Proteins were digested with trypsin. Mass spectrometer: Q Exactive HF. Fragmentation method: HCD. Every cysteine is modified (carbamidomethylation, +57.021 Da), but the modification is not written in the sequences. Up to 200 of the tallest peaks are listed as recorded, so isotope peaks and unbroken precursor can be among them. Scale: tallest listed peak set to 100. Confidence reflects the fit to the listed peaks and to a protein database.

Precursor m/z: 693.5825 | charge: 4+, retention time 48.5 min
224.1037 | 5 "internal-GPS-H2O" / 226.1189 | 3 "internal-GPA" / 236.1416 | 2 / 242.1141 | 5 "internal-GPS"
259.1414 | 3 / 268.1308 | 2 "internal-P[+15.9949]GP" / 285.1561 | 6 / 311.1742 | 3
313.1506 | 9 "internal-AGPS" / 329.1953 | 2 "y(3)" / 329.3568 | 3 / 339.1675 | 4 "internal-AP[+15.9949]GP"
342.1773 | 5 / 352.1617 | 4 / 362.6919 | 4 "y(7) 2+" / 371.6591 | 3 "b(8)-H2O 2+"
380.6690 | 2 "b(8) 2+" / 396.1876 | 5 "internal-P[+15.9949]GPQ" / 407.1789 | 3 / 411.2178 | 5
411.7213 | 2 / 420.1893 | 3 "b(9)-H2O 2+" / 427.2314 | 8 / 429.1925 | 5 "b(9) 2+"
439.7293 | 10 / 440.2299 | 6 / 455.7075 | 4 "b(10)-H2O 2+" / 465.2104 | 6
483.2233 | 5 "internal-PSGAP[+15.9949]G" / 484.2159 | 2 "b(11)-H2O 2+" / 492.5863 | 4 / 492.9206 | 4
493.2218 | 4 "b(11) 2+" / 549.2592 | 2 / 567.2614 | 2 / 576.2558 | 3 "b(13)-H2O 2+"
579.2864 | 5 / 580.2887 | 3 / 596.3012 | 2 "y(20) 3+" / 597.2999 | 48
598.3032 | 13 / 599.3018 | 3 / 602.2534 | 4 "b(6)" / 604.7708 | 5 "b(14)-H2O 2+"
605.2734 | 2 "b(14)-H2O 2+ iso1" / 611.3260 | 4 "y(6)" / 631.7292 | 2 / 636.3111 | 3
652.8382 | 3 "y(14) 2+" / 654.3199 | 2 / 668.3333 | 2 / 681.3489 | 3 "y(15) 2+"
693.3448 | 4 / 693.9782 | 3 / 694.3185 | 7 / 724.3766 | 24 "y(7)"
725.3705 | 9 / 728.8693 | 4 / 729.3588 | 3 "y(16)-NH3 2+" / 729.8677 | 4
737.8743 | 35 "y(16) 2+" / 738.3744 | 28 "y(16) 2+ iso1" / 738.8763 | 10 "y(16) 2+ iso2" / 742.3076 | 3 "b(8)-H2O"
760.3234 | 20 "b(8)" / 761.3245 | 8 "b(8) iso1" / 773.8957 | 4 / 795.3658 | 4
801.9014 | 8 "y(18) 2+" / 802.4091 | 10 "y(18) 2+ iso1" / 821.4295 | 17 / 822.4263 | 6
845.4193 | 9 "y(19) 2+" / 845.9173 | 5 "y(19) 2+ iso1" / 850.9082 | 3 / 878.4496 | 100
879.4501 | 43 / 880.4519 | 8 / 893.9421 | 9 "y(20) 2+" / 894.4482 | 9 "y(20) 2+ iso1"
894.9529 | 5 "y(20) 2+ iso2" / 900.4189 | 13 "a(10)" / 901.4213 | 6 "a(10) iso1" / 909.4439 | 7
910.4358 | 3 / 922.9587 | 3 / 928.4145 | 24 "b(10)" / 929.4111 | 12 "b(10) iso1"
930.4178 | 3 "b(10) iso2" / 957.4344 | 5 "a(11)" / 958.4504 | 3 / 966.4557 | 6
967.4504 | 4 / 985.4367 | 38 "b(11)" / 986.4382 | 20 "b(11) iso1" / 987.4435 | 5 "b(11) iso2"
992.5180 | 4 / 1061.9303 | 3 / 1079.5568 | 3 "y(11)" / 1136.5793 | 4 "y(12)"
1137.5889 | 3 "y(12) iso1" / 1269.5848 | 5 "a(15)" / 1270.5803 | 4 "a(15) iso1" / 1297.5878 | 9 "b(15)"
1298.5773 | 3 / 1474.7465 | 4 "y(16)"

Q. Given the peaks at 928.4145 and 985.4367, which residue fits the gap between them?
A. The separation is 57.0222, consistent with glycine (G) at residue mass 57.0215.

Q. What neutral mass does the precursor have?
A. Using (m/z − 1.00728) × 4, the mass is 2770.301 Da.

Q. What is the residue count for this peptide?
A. Residues: 31.

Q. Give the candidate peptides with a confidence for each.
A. SGDRGETGPAGPSGAP[+15.9949]GPAGARGAP[+15.9949]GPQGPR
Certainty: 90%

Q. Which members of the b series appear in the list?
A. b6, b8, b9, b10, b11 and b15.

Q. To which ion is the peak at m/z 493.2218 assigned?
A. m/z 493.2218 is due to b(11) 2+, that is, the first 11 residues (SGDRGETGPAG), charge 2+.

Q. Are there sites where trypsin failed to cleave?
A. No cut occurred after R4 and R22, so the count is 2.

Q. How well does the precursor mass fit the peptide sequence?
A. Taking 693.5856 as the calculated m/z, the error equals -4.4 ppm.